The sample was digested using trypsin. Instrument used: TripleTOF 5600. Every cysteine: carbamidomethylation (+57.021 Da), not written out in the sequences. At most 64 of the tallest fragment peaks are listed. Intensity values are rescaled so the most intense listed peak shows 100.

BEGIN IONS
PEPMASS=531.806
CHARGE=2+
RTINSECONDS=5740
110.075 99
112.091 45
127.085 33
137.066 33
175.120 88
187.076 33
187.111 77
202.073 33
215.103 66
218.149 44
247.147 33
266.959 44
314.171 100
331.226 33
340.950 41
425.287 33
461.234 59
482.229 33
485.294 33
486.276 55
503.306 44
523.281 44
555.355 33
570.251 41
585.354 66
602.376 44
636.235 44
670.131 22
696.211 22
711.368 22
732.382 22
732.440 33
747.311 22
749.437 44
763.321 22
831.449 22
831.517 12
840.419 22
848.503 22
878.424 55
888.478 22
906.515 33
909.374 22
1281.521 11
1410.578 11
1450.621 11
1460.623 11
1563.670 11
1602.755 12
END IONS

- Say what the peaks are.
  175.120 is y1, 187.111 is a2, 215.103 is b2, 314.171 is b3, 331.226 is y2, 461.234 is b4, 485.294 is y4-H2O, 486.276 is y4-NH3, 503.306 is y4, 585.354 is y5-NH3, 602.376 is y5, 732.382 is b7, 749.437 is y6, 848.503 is y7, 888.478 is b8

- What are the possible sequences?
  DVVFVATRR (very high)

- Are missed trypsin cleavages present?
  1 missed, following R8.

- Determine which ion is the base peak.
  m/z 314.171 is b3: the first 3 residues (DVV), charge 1+.